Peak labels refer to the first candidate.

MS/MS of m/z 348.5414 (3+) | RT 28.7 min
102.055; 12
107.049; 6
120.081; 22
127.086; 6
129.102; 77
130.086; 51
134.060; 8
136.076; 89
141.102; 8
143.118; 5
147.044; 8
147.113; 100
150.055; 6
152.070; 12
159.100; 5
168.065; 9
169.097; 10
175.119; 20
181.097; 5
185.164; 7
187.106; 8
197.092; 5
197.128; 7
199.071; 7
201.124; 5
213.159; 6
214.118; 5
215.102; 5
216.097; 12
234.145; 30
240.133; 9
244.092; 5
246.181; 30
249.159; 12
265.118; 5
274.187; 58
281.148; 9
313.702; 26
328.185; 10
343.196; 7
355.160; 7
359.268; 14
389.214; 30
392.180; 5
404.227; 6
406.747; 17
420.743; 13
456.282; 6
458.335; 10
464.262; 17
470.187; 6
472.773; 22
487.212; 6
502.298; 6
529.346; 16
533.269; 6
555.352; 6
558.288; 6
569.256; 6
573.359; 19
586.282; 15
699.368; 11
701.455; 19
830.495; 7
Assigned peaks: {"y1 +K": 147.113, "y2 +V": 246.181, "y3 +L": 359.268, "y4 +V": 458.335, "y5 +D": 573.359, "y6 +K": 701.455, "y7 +E": 830.495, "y8(2+) +N": 472.773, "b2 +VN": 214.118, "b5 +EKD": 586.282, "y1-H2O": 129.102, "y1-NH3": 130.086, "y5-H2O": 555.352, "y7-H2O(2+)": 406.747, "y8-NH3(2+)": 464.262, "b2-NH3": 197.092, "b5-NH3": 569.256, "a5": 558.288, "DVL internal": 328.185, "KDV internal": 343.196, "KDVL internal": 456.282, "NEKD internal": 487.212, "immonium E": 102.055}
Sequence: VNEKDVLVK
Reliability: very high, 99%
Modifications: none | Elemental formula: C46H82N12O15 | Precursor error: +0.1 ppm | Share of listed intensity explained: 47% | Neutral mass: 1042.602 Da

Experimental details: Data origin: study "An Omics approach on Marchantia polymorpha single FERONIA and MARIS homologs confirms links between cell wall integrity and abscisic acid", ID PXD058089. Taxonomy: Marchantia polymorpha. Recorded for this sample: run type: fraction series; material: thallus with rhizoids; pooled conditions: Tak-1, Tak-2, Mpfer-1, Mpmri-1; extract: strong cation exchange fractionation; fraction: SCX fraction 7. Enzyme used for proteolysis: trypsin. Measured on Q Exactive Plus (HCD).